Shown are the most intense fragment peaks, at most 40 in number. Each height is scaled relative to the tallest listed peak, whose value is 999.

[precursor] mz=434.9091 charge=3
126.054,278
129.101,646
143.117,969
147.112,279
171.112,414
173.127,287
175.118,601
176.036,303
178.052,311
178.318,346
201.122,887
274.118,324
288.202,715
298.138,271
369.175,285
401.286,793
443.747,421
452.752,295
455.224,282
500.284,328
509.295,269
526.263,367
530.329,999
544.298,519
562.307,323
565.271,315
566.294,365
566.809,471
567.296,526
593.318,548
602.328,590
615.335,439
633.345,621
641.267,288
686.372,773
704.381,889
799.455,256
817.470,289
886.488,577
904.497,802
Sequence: VADISLAAW[+15.9949]GRK, probability 70% or other, probability 30%
Neutral mass: 1301.705 Da
Marked peaks: 129.101 is y1-H2O | 143.117 is a2 | 147.112 is y1 | 171.112 is b2 | 173.127 is internal IS-CO | 201.122 is internal IS | 274.118 is internal AW[+15.9949] | 443.747 is y8-H2O++ | 452.752 is y8++ | 500.284 is y9-H2O++ | 509.295 is y9++ | 544.298 is y4-H2O | 562.307 is y4 | 566.809 is y10++ | 593.318 is y11-H2O++ | 602.328 is y11++ | 633.345 is y5 | 704.381 is y6 | 817.470 is y7 | 886.488 is y8-H2O | 904.497 is y8

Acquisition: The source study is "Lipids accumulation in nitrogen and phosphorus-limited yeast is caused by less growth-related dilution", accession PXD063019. Species in the dataset: Yarrowia lipolytica and Rhodotorula toruloides. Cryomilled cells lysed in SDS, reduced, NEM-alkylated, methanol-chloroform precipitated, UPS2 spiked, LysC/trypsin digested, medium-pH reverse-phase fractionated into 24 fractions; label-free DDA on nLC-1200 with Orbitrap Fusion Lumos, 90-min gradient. Conditions of this sample: strain: IFO0880; material: cells; method: label-free data-dependent acquisition, Orbitrap Fusion Lumos. Digestion was done with trypsin. Fragment ions were generated by HCD.